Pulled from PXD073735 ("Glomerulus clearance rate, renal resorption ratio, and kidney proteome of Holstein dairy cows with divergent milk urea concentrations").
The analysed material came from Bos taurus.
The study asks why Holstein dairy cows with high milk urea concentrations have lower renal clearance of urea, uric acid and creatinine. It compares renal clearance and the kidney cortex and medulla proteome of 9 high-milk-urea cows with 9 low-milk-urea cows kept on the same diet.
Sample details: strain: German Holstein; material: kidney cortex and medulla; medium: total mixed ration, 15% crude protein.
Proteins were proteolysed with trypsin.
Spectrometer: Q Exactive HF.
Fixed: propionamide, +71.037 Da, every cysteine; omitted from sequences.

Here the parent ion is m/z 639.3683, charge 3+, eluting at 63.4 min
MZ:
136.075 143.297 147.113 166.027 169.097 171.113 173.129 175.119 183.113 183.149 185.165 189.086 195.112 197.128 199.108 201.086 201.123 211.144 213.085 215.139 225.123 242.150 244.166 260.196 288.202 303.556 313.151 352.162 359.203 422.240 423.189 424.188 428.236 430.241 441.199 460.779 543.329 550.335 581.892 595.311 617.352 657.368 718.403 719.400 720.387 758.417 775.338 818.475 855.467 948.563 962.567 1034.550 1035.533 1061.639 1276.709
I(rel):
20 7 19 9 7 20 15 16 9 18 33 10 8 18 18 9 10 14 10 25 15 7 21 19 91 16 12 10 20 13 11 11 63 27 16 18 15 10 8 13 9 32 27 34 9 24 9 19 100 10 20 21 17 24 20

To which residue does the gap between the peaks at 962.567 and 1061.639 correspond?
The residue mass of valine (V) is 99.068, which matches the gap of 99.072.

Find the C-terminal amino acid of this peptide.
Arginine, symbol R.

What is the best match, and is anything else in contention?
LPTSLKPPGAVPTNLAPSR (99%)

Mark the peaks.
175.119 = y1, 359.203 = y3, 430.241 = y4, 543.329 = y5, 657.368 = y6, 758.417 = y7, 855.467 = y8, 428.236 = y8^2+, 1276.709 = y13, 211.144 = b2, 962.567 = b10, 1061.639 = b11, 183.149 = a2, 313.151 = int PTN, 422.240 = int PPGAV